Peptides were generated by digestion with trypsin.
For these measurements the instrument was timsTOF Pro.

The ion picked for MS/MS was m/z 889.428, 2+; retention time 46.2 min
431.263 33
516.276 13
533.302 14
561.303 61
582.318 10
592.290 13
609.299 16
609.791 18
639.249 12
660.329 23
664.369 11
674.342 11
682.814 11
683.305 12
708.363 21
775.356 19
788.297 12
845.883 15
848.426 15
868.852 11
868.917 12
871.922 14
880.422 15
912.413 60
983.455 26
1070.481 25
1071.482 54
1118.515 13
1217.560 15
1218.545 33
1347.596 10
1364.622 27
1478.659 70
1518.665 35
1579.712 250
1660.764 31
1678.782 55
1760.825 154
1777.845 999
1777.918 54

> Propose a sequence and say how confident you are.
1. VVTNFFSAHDNDGNLK [99%]

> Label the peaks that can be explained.
  1777.85 precursor
  1579.71 y14
  1478.66 y13
  561.30 b5
  912.41 y8
  1678.78 y15
  1518.67 b14
  431.26 y4
  1660.76 y15-H2O
  1364.62 y12
  983.46 y9
  1070.48 y10
  660.33 y6
  708.36 b6
  775.36 y7
  848.43 b8-H2O
  880.42 precursor-H2O 2+
  1217.56 y11
  1118.52 b10
  682.81 y12 2+
  1347.60 b12

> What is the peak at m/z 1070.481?
Ion y10 is the peak at m/z 1070.481: the last 10 residues (SAHDNDGNLK), charge 1+.